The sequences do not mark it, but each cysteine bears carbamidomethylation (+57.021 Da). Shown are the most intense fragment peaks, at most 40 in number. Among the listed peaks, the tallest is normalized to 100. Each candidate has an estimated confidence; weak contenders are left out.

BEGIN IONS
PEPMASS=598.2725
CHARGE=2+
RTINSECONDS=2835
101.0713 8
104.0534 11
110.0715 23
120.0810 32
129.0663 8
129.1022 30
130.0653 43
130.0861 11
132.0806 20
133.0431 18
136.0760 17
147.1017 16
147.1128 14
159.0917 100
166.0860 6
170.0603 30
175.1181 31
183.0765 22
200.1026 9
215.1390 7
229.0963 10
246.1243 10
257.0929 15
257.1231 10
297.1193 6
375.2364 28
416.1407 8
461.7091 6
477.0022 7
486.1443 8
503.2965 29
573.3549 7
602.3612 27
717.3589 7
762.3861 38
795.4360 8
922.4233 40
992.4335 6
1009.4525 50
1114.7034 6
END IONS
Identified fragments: y1 (175.1181) | y3 (375.2364) | y4 (503.2965) | y5 (602.3612) | y6 (762.3861) | y7 (922.4233) | y7²⁺ (461.7091) | y8 (1009.4525) | y8-NH3 (992.4335) | b3-H2O (416.1407) | a2 (246.1243) | immonium Q (101.0713) | immonium C(cam) (133.0431) | immonium W (159.0917)
Proposed sequence: WSCCVQSLR (confidence 99%)
Modifications: only the fixed ones
Chemical formula: C49H78N16O15S2
Mass error: +2.5 ppm
Cleavages seen: 7 of 8
Protein match: Nephrocystin 3-like N-terminal domain-containing protein (CHLRE_13g563700v5, A0A2K3CZ61)
Measured neutral mass: 1194.530 Da

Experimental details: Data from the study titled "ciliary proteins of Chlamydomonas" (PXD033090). The material is from Chlamydomonas reinhardtii. Sample conditions: strain: 21gr (CC-1690, mt+); genotype: wild type; material: cilia. Peptides were generated by digestion with trypsin. Run on Q Exactive HF, fragmented with HCD.